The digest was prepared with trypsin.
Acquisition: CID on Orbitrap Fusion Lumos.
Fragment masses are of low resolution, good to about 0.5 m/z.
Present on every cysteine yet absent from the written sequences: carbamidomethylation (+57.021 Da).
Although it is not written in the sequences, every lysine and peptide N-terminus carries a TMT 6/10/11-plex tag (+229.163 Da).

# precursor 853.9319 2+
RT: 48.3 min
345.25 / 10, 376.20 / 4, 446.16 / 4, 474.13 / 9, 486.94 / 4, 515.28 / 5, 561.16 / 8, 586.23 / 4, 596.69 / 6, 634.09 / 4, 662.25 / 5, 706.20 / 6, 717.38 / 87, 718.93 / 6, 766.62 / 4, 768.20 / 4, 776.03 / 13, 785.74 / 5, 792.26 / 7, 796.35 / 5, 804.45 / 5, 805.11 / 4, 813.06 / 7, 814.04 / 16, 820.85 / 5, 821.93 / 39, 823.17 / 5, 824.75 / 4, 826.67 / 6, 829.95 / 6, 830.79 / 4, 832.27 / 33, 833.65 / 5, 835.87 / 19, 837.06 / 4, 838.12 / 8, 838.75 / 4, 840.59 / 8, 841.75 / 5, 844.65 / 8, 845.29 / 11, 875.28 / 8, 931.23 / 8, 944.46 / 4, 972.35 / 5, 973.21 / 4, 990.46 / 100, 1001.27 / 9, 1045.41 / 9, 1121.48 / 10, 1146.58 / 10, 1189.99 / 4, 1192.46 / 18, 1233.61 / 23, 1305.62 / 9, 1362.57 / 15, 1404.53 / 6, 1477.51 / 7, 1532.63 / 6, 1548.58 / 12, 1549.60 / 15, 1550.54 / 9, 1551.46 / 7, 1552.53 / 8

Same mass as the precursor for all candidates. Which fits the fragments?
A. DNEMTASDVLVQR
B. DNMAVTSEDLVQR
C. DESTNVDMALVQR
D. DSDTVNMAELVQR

C
Matches (b and y ions) = 9 for A, 8 for B, 21 for C and 7 for D.

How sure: confident, 99%
Fragment assignments:
b(1): 345.25
a(2): 446.16
b(2): 474.13
y(4): 515.28
b(3): 561.16
y(5): 586.23
b(4): 662.25
y(6): 717.38
b(5): 776.03
y(7): 832.27
b(6): 875.28
b(7)-H2O: 972.35
b(7): 990.46
y(9): 1045.41
b(8): 1121.48
y(10): 1146.58
b(9): 1192.46
y(11): 1233.61
b(10): 1305.62
y(12): 1362.57
b(11): 1404.53
b(12): 1532.63